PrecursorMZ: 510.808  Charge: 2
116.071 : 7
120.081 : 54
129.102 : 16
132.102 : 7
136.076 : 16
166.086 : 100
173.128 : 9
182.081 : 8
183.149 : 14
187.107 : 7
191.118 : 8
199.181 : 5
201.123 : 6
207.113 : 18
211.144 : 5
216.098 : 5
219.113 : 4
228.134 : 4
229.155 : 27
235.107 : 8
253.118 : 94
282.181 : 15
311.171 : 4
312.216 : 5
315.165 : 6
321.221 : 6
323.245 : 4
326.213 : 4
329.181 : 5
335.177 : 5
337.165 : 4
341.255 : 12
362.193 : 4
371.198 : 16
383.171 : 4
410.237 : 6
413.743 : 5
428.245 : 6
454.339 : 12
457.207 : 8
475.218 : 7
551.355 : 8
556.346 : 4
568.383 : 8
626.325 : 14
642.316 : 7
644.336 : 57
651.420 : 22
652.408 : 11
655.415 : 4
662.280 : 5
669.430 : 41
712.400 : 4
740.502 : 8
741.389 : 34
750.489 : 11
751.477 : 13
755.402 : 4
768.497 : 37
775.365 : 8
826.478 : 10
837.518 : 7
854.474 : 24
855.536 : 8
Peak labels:
* 166.09 = y1 +F
* 253.12 = y2 +S
* 341.26 = b3 +KLV
* 454.34 = b4 +I
* 568.38 = b5 +N
* 669.43 = b6 +T
* 768.50 = b7 +V
* 855.54 = b8 +S
* 235.11 = y2-H2O
* 323.25 = b3-H2O
* 551.36 = b5-NH3
* 651.42 = b6-H2O
* 652.41 = b6-NH3
* 326.21 = b6-H2O++
* 750.49 = b7-H2O
* 751.48 = b7-NH3
* 837.52 = b8-H2O
* 740.50 = a7
* 173.13 = int. TV-CO
* 187.11 = int. VS
* 201.12 = int. TV
* 216.10 = int. NT
* 228.13 = int. IN
* 311.17 = int. INT-H2O
* 315.17 = int. NTV
* 329.18 = int. INT
* 120.08 = Imm-F
ID: KLVINTVSF (0.99)
Formula: C48H81N11O13
Calculated mass: 1019.6015 Da
Cleavages seen: 6 of 8
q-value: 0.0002

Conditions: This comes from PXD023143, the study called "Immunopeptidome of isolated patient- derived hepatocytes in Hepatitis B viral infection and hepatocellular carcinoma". The analysed material came from Homo sapiens. Sample conditions: extract: HLA-I bound peptides (immunoprecipitation). The workflow contained no protease digestion step. Spectra were acquired by HCD fragmentation; the instrument was Orbitrap Fusion Lumos.